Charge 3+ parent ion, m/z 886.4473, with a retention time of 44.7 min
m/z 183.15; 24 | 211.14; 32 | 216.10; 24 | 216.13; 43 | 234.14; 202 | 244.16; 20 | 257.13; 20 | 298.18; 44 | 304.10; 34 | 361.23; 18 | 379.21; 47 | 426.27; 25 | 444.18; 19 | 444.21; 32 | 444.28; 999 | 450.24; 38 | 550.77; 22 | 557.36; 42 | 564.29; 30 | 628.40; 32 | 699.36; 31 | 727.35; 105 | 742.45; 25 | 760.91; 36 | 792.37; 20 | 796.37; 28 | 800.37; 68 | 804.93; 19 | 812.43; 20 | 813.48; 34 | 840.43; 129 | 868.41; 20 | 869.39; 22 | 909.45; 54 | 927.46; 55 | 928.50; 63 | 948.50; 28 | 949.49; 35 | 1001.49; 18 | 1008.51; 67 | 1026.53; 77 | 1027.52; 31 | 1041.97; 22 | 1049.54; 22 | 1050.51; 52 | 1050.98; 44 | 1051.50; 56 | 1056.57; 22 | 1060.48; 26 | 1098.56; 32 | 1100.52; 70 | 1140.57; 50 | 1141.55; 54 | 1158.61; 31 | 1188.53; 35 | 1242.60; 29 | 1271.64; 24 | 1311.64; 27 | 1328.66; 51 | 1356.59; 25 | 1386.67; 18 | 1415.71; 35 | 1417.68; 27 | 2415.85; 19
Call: IQHAGGYISVN[Deamidated]TSGNTQDANAIPISK [moderate] or IQHAGGYISVNTSGNTQDANAIPISK with an M+1 precursor [very weak]
Either deamidation, or the instrument picked a heavier isotope.
Neutral mass: 2656.320 Da
Explained peaks for the leading candidate:
- 234.14: y2 +SK
- 444.28: y4 +PI
- 557.36: y5 +I
- 628.40: y6 +A
- 742.45: y7 +N
- 813.48: y8 +A
- 928.50: y9 +D
- 1056.57: y10 +Q
- 1271.64: y12 +NT
- 1328.66: y13 +G
- 1415.71: y14 +S
- 909.45: y18^2
- 379.21: b3 +IQH
- 450.24: b4 +A
- 564.29: b6 +GG
- 727.35: b7 +Y
- 840.43: b8 +I
- 927.46: b9 +S
- 1026.53: b10 +V
- 1141.55: b11 +N[Deamidated]
- 1242.60: b12 +T
- 1386.67: b14 +SG
- 1050.98: b21^2
- 216.13: y2-18
- 426.27: y4-18
- 1140.57: y11-17
- 699.36: y14-18^2
- 1008.51: b10-18
- 1311.64: b13-18
- 792.37: b16-18^2
- 1041.97: b21-18^2
- 812.43: a8
- 183.15: int(IP-28)
- 211.14: int(IP)
- 216.10: int(NT)
- 298.18: int(PIS)

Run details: Organism(s): Maribacter sp. MAR_2009_72. The study asks how particle-associated Maribacter strains degrade laminarin without a canonical polysaccharide utilization locus. Maribacter sp. MAR_2009_72 was grown on limiting casamino acids alone or with added laminarin, glucose or galactose, in triplicate cultures, and whole-cell proteomes were compared. Experimental condition: strain: MAR_2009_72 (DSM 29384); material: cells; medium: HaHa_100V with 0.3 g/L casamino acids; treatment: galactose; dose: 2 g/L; time: harvest at OD600 0.25. Enzyme used for proteolysis: trypsin. For these measurements the instrument was Q Exactive HF and fragmentation was done by HCD.